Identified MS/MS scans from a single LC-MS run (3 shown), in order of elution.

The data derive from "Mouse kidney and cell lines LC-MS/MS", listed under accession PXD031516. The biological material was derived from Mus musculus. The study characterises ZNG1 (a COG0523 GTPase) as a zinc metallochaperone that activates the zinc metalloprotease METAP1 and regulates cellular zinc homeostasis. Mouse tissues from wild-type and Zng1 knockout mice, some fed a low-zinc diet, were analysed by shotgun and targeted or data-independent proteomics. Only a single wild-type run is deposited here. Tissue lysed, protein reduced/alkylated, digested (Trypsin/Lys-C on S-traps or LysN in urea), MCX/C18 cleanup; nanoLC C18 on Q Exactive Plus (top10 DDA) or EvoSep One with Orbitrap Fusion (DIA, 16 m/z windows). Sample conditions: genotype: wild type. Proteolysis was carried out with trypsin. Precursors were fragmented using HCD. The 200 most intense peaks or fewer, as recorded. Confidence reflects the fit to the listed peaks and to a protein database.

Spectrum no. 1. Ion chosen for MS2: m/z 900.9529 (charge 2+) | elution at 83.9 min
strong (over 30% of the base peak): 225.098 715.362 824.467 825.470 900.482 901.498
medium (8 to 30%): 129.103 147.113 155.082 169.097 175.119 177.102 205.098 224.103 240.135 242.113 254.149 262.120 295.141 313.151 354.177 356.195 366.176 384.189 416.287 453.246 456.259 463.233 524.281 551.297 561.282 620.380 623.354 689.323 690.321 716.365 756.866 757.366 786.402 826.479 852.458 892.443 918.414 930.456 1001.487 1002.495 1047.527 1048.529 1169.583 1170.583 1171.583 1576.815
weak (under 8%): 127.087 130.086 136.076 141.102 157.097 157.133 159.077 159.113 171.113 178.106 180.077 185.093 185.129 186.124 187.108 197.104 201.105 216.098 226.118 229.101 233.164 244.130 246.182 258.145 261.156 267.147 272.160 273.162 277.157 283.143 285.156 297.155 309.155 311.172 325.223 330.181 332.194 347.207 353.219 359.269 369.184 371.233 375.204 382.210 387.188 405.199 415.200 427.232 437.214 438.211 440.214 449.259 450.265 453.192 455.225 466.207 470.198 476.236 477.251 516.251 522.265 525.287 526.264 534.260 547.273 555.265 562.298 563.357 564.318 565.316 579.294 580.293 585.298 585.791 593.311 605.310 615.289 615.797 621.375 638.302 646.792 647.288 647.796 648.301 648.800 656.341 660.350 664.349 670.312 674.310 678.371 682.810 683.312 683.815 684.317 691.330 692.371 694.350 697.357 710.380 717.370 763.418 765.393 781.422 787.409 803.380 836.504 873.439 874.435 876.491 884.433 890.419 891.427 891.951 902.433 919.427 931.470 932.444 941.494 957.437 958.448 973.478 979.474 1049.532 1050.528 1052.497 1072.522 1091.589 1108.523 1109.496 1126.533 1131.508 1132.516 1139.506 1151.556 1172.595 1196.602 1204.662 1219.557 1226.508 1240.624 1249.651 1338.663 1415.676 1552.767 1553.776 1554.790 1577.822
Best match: HSPMVASSTLDIVMANK
P(correct): 90%
Formula: C76H129N21O25S2
Intensity explained: 11%
Measured neutral mass: 1799.891 Da
Residues the ladder does not order: H1-S2, P3-M4, A6-S7, S8-D11
Fragment assignments:
129.103 y1-H2O
130.086 y1-NH3
147.113 y1
197.104 a2
225.098 b2
244.130 y2-NH3
261.156 y2
332.194 y3
453.192 b4
463.233 y4
562.298 y5
891.951 prec-H2O++
892.443 prec-NH3++
1091.589 y10
1108.523 b11-H2O
1126.533 b11
1249.651 y12
1338.663 b13
1576.815 y15
1577.822 y15 iso1

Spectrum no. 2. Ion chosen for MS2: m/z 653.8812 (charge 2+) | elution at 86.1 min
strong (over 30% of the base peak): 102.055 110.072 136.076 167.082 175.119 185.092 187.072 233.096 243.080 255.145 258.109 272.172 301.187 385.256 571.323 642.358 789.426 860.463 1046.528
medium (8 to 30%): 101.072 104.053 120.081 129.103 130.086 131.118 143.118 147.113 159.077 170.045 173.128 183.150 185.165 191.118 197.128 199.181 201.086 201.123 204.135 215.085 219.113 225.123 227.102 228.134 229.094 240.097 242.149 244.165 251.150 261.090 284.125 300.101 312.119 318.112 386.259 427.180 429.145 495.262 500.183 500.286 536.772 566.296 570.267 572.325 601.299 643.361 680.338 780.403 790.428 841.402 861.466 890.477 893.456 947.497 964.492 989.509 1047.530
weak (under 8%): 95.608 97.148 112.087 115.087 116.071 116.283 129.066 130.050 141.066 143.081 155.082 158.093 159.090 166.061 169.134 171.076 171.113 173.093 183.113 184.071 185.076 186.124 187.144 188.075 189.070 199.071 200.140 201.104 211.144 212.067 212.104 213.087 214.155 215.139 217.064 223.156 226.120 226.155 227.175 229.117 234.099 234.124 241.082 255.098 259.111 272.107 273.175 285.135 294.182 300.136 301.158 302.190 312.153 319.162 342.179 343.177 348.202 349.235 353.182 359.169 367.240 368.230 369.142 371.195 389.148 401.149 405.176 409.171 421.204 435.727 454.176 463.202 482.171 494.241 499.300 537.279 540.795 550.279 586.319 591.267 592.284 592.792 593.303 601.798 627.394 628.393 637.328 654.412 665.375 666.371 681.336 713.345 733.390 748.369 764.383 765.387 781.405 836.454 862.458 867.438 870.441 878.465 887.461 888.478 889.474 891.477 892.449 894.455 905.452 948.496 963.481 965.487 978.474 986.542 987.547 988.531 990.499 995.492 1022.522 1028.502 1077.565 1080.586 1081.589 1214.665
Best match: LLPLHFAVDPGK
P(correct): 90%
Formula: C63H99N15O15
Intensity explained: 10%
Measured neutral mass: 1305.748 Da
Residues the ladder does not order: P3-L4, A7-D9
Fragment assignments:
110.072 imm. H
120.081 imm. F
129.103 y1-H2O
130.086 y1-NH3
147.113 y1
186.124 y2-H2O
199.181 a2
204.135 y2
227.175 b2
301.187 y3
302.190 y3 iso1
435.727 y8++
540.795 y10++
586.319 y6
733.390 y7
870.441 y8
1080.586 y10
Probably co-isolated: EMGEAFAADIPR (2+, m/z 653.81): y1 175.119, b2 261.090, y2 272.172, b3 318.112, y3 385.256, y4 500.286, y5 571.323, y6 642.358, y7 789.426, y8 860.463, y9 989.509, y10 1046.528

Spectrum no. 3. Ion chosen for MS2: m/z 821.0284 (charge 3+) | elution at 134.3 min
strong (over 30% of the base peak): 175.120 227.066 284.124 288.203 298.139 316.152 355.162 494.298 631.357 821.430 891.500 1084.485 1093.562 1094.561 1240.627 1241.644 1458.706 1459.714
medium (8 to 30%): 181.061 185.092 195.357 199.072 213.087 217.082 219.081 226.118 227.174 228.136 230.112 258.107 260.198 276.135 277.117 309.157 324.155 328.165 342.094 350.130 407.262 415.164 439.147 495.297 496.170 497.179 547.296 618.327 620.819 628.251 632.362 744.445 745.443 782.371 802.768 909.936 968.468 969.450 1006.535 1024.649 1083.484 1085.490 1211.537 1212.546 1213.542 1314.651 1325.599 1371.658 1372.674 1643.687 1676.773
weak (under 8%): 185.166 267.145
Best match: EDDPGEAASMSMFSDFLHSFLK
P(correct): 99%
Formula: C108H157N25O37S2
Intensity explained: 55%
Measured neutral mass: 2460.063 Da
Residues the ladder does not order: E1-E6, S9-M10, L21-K22
Fragment assignments:
185.092 int. DP-CO
213.087 int. DP
217.082 a2
219.081 int. SM
227.066 b2-H2O
230.112 int. AAS
258.107 int. GEA
260.198 y2
284.124 int. PGE
342.094 b3-H2O
355.162 int. PGEA
407.262 y3
439.147 b4-H2O
494.298 y4
495.297 y4 iso1
496.170 b5-H2O
547.296 y9++
620.819 y10++
631.357 y5
632.362 y5 iso1
744.445 y6
891.500 y7
909.936 y16++
1006.535 y8
1093.562 y9
1094.561 y9 iso1
1240.627 y10
1371.658 y11
1458.706 y12
1459.714 y12 iso1
1676.773 y14